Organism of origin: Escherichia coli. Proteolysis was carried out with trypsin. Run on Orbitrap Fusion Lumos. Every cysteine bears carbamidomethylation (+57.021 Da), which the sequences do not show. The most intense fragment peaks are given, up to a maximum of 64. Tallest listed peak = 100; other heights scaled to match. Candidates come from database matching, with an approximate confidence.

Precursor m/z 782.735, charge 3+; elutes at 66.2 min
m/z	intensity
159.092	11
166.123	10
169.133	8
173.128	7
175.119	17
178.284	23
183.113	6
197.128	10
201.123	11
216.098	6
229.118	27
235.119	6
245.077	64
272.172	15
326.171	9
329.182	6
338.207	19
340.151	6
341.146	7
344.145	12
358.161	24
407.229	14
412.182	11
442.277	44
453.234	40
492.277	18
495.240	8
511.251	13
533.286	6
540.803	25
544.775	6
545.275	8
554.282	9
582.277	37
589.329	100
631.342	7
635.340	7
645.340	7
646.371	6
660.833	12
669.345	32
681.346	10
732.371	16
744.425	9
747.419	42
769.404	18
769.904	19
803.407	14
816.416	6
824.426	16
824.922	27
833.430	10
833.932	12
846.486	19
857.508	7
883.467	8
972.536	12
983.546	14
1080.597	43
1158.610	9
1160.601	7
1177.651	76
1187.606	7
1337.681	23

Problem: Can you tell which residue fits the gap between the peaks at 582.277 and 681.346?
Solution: Taking the difference yields 99.069, in agreement with valine (V), residue mass 99.068.

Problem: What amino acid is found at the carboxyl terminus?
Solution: Arginine (R).

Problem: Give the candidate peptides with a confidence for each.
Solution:
  (-17.03)-QLLDEVQSICPPHVTIMQVR - very high, 99%

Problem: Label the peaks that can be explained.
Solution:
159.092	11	?
166.123	10	?
169.133	8	?
173.128	7	int SI-CO
175.119	17	y1
178.284	23	?
183.113	6	int SI-H2O
197.128	10	a2
201.123	11	int SI
216.098	6	int QS
229.118	27	int LD
235.119	6	int PH
245.077	64	int DE
272.172	15	?
326.171	9	?
329.182	6	int QSI
338.207	19	b3
340.151	6	int LDE-H2O
341.146	7	?
344.145	12	int DEV
358.161	24	int LDE
407.229	14	?
412.182	11	?
442.277	44	?
453.234	40	b4
492.277	18	y8(2+)
495.240	8	?
511.251	13	?
533.286	6	y4
540.803	25	y9(2+)
544.775	6	?
545.275	8	?
554.282	9	a5
582.277	37	b5
589.329	100	y10(2+)
631.342	7	?
635.340	7	?
645.340	7	?
646.371	6	y5
660.833	12	y11-NH3(2+)
669.345	32	y11(2+)
681.346	10	b6
732.371	16	?
744.425	9	?
747.419	42	y6
769.404	18	y13(2+)
769.904	19	y13(2+) M+1
803.407	14	?
816.416	6	?
824.426	16	y14-H2O(2+)
824.922	27	y14-NH3(2+)
833.430	10	y14(2+)
833.932	12	y14(2+) M+1
846.486	19	y7
857.508	7	?
883.467	8	?
972.536	12	?
983.546	14	y8
1080.597	43	y9
1158.610	9	?
1160.601	7	?
1177.651	76	y10
1187.606	7	?
1337.681	23	y11

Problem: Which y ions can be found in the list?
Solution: y1, y4, y5, y6, y7, y8, y9, y10, y11, y13 and y14.

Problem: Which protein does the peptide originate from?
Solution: UTP--glucose-1-phosphate uridylyltransferase (galU, P0AEP5), residues 89 to 108.

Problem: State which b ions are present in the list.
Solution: b3, b4, b5 and b6.